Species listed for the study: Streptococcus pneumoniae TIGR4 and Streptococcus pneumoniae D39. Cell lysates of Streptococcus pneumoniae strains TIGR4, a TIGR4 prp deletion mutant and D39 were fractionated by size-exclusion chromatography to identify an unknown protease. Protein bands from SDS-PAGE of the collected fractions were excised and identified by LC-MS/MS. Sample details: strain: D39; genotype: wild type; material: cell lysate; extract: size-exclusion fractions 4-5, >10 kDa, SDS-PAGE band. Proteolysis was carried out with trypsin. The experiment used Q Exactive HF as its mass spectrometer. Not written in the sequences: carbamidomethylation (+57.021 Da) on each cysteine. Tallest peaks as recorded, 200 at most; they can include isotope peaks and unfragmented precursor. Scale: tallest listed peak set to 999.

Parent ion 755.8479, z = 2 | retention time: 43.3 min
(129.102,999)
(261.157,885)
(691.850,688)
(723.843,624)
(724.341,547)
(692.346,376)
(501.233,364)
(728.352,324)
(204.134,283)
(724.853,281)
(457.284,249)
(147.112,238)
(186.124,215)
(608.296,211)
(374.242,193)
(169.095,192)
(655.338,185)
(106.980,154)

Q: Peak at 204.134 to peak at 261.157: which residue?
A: The observed gap, 57.023, agrees with the residue mass of glycine (G), 57.021.

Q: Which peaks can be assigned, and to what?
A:
m/z 129.102: y1-H2O
m/z 147.112: y1
m/z 169.095: b2-NH3
m/z 186.124: b2
m/z 204.134: y2
m/z 261.157: y3
m/z 374.242: y4
m/z 501.233: b5
m/z 723.843: precursor-CH4SO^2
m/z 724.341: precursor-CH4SO^2 M+1
m/z 728.352: b7

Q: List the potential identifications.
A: KGEADQVM[+15.9949]DM[+15.9949]LGGK
Match confidence: 99%

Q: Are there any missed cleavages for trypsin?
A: 1: after K1.